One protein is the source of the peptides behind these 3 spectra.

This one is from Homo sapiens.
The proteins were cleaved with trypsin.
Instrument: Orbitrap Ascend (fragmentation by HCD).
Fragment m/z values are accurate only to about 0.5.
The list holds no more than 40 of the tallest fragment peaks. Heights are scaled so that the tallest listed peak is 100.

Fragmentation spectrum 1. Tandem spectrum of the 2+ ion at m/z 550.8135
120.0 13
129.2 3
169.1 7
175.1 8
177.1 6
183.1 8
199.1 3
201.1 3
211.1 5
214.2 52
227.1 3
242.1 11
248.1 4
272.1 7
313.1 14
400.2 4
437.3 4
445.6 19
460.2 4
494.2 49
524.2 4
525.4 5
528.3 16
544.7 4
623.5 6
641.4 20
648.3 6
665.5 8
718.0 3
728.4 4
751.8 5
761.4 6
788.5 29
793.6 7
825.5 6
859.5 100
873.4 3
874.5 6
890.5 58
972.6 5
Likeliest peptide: (cam)-AIAFLQQPR - 85%; alternatively something unlisted - 15%
Ions assigned:
- 175.1: y1
- 272.1: y2
- 400.2: y3
- 528.3: y4
- 641.4: y5
- 788.5: y6
- 859.5: y7
- 972.6: y8
- 129.2: b1
- 242.1: b2
- 313.1: b3
- 460.2: b4
- 214.2: a2
- 120.0: imm. F

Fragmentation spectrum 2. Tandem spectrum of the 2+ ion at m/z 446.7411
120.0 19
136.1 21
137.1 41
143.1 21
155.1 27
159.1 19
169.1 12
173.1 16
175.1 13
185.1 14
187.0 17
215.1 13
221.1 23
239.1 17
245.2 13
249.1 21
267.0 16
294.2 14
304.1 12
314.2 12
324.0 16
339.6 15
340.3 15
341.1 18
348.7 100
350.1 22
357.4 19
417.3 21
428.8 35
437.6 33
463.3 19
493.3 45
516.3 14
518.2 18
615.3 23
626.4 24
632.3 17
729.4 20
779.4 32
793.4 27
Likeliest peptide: EHTLAWK(+8) - 90%
Ions assigned:
- 155.1: y1
- 341.1: y2
- 626.4: y5
- 267.0: b2
- 137.1: y1-18
- 249.1: b2-18
- 350.1: b3-18
- 463.3: b4-18
- 239.1: a2
- 437.6: parent-18^2
- 159.1: imm. W

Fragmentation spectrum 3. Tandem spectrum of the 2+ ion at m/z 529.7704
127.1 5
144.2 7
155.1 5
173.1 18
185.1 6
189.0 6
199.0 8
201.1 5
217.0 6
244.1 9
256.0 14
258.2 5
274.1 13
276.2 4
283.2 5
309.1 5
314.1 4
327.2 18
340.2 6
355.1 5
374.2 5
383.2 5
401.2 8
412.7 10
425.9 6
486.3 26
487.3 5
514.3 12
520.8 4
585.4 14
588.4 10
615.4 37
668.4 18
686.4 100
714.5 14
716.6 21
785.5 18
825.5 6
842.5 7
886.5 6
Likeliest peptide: GDTVATLSER(+10) - 99%
Ions assigned:
- 185.1: y1
- 314.1: y2
- 401.2: y3
- 514.3: y4
- 615.4: y5
- 686.4: y6
- 785.5: y7
- 886.5: y8
- 173.1: b2
- 274.1: b3
- 383.2: y3-18
- 668.4: y6-18
- 155.1: b2-18
- 256.0: b3-18
- 355.1: b4-18
- 520.8: parent-18^2

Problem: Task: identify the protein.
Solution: Trifunctional purine biosynthetic protein adenosine-3 (GART, P22102).

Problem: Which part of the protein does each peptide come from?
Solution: EHTLAWK (14-20), AIAFLQQPR (425-433), GDTVATLSER (966-975).

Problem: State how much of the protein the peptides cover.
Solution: Residues covered: 26; residues in the protein: 1010; coverage: 3%.